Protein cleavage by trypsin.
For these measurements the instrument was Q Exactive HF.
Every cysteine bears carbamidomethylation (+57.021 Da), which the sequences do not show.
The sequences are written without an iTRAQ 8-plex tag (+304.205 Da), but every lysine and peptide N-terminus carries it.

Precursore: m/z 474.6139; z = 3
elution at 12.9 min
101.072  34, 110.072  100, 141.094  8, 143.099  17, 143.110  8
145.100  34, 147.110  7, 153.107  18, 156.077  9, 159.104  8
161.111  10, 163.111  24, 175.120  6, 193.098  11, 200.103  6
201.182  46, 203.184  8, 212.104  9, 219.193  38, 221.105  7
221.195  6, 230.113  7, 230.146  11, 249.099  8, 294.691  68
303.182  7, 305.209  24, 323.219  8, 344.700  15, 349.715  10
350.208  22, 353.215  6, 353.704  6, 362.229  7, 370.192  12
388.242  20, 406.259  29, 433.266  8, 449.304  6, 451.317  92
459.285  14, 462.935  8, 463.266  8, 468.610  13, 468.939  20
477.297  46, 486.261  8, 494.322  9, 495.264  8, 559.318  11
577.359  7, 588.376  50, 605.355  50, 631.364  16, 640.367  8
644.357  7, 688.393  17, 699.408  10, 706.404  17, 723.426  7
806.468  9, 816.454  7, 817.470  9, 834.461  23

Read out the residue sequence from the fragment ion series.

Given a precursor m/z of 474.6139 and a charge of 3+, the neutral mass equals 1420.820 Da.

b series, N-terminal end first, starting from the mass of a proton (1.007):
b1 406.259: +405.252 = T with the terminal +304.21
b2 477.297: +71.038 = A
b3 605.355: +128.058 = Q
b4 706.404: +101.049 = T
b5 834.461: +128.057 = Q
The last b ion falls 569.36 short of MH+ minus water, which corresponds to possibly H + K(+304.21) (order not shown)

What the steps support is TAQTQ{569.36}; they leave the rest open.

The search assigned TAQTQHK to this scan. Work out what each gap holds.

569.36 Da is HK[+304.2054], whose residues add up to 569.359.
Total: 1420.825 Da calculated, 1420.820 Da from the precursor.

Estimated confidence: almost certain
Peaks accounted for:
Q immonium	101.07
H immonium	110.07
int(AQ)	200.10
int(QT-H2O)	212.10
int(QT)	230.11
y2 2+	294.69
whole tag	305.21
y3-NH3 2+	350.21
b1	406.26
a2	449.30
y1	451.32
b2-H2O	459.29
prec-H2O 3+	468.61
prec-NH3 3+	468.94
b2	477.30
b6 2+	486.26
a3	577.36
y2	588.38
b3	605.36
b4-H2O	688.39
y3-NH3	699.41
b4	706.40
a5	806.47
b5-H2O	816.45
b5	834.46